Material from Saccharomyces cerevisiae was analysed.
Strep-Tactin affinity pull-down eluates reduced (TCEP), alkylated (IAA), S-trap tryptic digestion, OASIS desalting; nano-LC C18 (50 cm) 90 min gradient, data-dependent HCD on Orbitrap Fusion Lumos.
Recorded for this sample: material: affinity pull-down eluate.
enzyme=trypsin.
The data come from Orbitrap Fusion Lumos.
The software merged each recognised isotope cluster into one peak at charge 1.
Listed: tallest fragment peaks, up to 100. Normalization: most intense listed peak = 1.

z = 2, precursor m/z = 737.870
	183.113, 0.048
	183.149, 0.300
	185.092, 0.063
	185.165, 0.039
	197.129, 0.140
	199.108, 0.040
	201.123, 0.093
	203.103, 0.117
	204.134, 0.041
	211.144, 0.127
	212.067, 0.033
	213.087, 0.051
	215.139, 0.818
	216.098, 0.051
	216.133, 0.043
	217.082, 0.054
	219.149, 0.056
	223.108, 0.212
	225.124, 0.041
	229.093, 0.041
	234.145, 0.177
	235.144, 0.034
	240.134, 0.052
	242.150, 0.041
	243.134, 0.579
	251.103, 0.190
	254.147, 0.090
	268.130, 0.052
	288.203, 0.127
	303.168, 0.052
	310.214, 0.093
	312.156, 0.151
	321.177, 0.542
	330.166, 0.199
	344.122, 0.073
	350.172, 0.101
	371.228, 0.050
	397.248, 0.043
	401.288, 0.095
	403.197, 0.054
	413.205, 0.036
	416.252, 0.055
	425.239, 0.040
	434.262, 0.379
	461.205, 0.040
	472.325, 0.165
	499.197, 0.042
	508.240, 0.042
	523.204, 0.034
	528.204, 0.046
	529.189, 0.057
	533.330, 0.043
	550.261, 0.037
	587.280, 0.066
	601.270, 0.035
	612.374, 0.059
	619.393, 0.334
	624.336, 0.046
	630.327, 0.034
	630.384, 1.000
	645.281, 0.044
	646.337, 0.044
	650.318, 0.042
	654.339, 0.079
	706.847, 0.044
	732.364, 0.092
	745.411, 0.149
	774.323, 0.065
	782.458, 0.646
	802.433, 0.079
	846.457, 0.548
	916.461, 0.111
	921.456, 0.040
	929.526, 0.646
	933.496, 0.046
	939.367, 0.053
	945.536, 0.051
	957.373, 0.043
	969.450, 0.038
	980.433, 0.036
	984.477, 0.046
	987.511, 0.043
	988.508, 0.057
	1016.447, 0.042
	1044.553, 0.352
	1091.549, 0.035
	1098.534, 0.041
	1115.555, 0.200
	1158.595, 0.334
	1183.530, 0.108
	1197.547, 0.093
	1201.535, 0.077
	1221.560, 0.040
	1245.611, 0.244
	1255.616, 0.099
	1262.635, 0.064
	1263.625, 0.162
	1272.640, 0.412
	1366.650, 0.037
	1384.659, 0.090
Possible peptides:
#1 TTNNDFYFALLR | very strong
Modified residues: none
Theoretical neutral mass: 1473.7252 Da
From protein: Transcription initiation factor TFIID subunit 3 (TAF3, Q12297)
Location: 2-13
Taxon: Saccharomyces cerevisiae
Order taken from the database: L11-R12
Interpreted peaks: 185.092 -> b2-18, 203.103 -> b2, 288.203 -> y2, 344.122 -> NND internal, 401.288 -> y3, 472.325 -> y4, 528.204 -> b5-18, 529.189 -> b5-17, 619.393 -> y5, 782.458 -> y6, 929.526 -> y7, 1044.553 -> y8, 1158.595 -> y9, 1255.616 -> y10-17, 1272.640 -> y10